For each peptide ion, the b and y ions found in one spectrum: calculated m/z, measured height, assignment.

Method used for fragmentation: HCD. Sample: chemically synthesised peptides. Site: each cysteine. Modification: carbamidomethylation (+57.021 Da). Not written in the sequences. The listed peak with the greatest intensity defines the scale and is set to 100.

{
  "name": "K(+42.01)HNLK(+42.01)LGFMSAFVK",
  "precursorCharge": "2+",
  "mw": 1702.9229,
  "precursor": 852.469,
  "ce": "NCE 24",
  "m_z": [147.113, 246.181, 308.172, 422.215, 535.299, 551.319, 705.404, 767.416, 818.488, 886.449, 999.533, 1153.619, 1169.639, 1396.766, 1557.825],
  "rel": [14, 12, 100, 12, 20, 11, 22, 43, 39, 58, 39, 15, 18, 87, 18],
  "label": ["y1", "y2", "b2", "b3", "b4", "y5", "b5", "y13++", "b6", "y8", "y9", "b9", "y10", "y12", "b13"]
}

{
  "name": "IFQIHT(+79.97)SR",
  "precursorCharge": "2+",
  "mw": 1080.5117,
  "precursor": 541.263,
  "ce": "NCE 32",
  "m_z": [175.119, 261.160, 262.151, 389.218, 484.721, 580.224, 693.308, 968.435],
  "rel": [59, 70, 61, 100, 68, 50, 50, 34],
  "label": ["y1", "b2", "y2", "b3", "y7++", "y4", "y5", "y7"]
}

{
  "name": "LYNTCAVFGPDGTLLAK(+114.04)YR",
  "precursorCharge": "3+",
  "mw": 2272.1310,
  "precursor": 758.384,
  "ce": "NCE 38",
  "m_z": [175.119, 277.155, 338.182, 391.198, 492.245, 580.320, 624.341, 651.357, 652.852, 723.313, 764.441, 822.381, 877.525, 978.573, 1035.595, 1150.621, 1247.674, 1304.696, 1451.764, 1550.833, 1621.870],
  "rel": [23, 17, 20, 7, 5, 33, 3, 100, 3, 3, 90, 2, 40, 14, 40, 14, 16, 24, 15, 3, 1],
  "label": ["y1", "b2", "y2", "b3", "b4", "y3", "y10++", "y4", "y11++", "b6", "y5", "b7", "y6", "y7", "y8", "y9", "y10", "y11", "y12", "y13", "y14"]
}

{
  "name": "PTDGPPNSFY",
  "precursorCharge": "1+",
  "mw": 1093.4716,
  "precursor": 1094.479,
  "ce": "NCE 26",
  "m_z": [314.135, 371.156, 468.209, 565.262, 627.277, 679.305, 724.330, 766.337, 781.352, 896.378, 913.405, 997.426],
  "rel": [2, 5, 15, 4, 11, 26, 100, 28, 37, 21, 35, 7],
  "label": ["b3", "b4", "b5", "b6", "y5", "b7", "y6", "b8", "y7", "y8", "b9", "y9"]
}

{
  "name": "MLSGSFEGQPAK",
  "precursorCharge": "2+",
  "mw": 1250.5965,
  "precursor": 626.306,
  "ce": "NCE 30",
  "m_z": [147.113, 245.132, 315.203, 332.164, 500.283, 560.785, 629.325, 776.394, 863.426, 920.447, 937.408, 1007.479, 1120.563],
  "rel": [5, 27, 33, 6, 14, 2, 11, 13, 10, 22, 1, 100, 9],
  "label": ["y1", "b2", "y3", "b3", "y5", "y11++", "y6", "y7", "y8", "y9", "b9", "y10", "y11"]
}